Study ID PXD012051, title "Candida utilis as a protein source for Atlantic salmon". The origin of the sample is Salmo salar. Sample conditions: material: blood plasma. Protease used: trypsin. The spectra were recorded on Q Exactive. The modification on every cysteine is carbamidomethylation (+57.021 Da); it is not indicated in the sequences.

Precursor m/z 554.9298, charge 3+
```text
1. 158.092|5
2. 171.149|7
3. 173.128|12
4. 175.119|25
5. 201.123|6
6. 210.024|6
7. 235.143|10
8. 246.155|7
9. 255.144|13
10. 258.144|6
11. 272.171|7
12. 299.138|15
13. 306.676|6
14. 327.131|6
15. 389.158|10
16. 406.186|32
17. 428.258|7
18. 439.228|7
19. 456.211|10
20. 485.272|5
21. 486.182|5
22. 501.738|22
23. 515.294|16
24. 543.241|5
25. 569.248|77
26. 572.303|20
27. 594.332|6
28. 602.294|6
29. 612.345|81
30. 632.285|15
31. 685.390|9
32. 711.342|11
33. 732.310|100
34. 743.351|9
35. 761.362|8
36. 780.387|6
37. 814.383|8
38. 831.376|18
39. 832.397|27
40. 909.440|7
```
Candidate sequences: {"SLKTEDSAVYYCAR": "99%"}
Calculated mass: 1661.7719 Da
Organism: Salmo salar
Marked peaks:
```text
1. 158.092|5 "y(1)-NH3"
2. 171.149|7 "?"
3. 173.128|12 "a(2)"
4. 175.119|25 "y(1)"
5. 201.123|6 "b(2)"
6. 210.024|6 "?"
7. 235.143|10 "?"
8. 246.155|7 "y(2)"
9. 255.144|13 "?"
10. 258.144|6 "?"
11. 272.171|7 "?"
12. 299.138|15 "int. YY-CO"
13. 306.676|6 "?"
14. 327.131|6 "int. YY"
15. 389.158|10 "y(3)-NH3"
16. 406.186|32 "y(3)"
17. 428.258|7 "?"
18. 439.228|7 "?"
19. 456.211|10 "?"
20. 485.272|5 "?"
21. 486.182|5 "?"
22. 501.738|22 "?"
23. 515.294|16 "?"
24. 543.241|5 "?"
25. 569.248|77 "y(4)"
26. 572.303|20 "?"
27. 594.332|6 "?"
28. 602.294|6 "?"
29. 612.345|81 "?"
30. 632.285|15 "?"
31. 685.390|9 "?"
32. 711.342|11 "?"
33. 732.310|100 "y(5)"
34. 743.351|9 "b(7)-H2O"
35. 761.362|8 "b(7)"
36. 780.387|6 "?"
37. 814.383|8 "b(8)-H2O"
38. 831.376|18 "y(6)"
39. 832.397|27 "b(8)"
40. 909.440|7 "?"
```
Probable second peptide in the scan: KETNVLLNPAKHGGEQTSHIPSGVPR, charge 5, m/z 554.10; its peaks: b(2) 258.144 | y(2) 272.171 | y(4) 428.258 | y(5) 515.294 | b(5) 572.303 | y(6) 612.345